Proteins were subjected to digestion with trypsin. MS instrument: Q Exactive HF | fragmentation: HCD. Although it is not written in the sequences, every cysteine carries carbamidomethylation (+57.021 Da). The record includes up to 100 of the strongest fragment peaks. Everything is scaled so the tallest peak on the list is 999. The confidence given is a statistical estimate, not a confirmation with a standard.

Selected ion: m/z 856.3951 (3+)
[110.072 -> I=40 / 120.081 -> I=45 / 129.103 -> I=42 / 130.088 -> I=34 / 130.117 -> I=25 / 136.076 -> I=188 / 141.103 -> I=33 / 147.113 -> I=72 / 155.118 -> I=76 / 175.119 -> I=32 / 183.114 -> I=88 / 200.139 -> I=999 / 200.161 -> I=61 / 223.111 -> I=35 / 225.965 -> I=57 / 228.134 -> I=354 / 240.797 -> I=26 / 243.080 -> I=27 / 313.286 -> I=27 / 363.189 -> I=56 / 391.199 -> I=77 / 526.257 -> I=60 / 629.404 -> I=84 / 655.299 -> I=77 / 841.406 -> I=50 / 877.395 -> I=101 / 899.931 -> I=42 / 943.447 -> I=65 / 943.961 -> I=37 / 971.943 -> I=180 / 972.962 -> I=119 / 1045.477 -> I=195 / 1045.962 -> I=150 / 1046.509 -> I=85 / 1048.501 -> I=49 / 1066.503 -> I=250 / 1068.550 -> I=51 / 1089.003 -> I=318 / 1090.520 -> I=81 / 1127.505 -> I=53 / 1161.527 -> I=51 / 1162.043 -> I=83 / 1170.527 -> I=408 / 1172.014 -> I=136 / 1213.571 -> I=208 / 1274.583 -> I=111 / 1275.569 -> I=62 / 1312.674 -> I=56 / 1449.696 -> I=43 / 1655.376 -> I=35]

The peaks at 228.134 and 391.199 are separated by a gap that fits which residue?
Observed difference: 163.065. Matching residue: tyrosine (Y). Residue mass: 163.063.

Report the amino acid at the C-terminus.
K (lysine).

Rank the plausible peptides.
1. NIYSFGSGYEHVFPQSVEYSEK (99%)

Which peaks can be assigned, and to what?
y1 147.113; y3 363.189; y4 526.257; y5 655.299; y7 841.406; y9 1066.503; y10 1213.571; y12 1449.696; y15++ 899.931; y16++ 943.447; y17++ 971.943; y18++ 1045.477; y19++ 1089.003; y20++ 1170.527; b2 228.134; b3 391.199; y1-H2O 129.103; y1-NH3 130.088; y9-H2O 1048.501; y20-H2O++ 1161.527; a2 200.139; H immonium 110.072; F immonium 120.081; Y immonium 136.076

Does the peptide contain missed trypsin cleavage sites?
Missed cleavages: none.

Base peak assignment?
The ion a2 gives the peak at m/z 200.139; it corresponds to the first 2 residues (NI), charge 1+, minus CO.

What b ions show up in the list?
b2 and b3.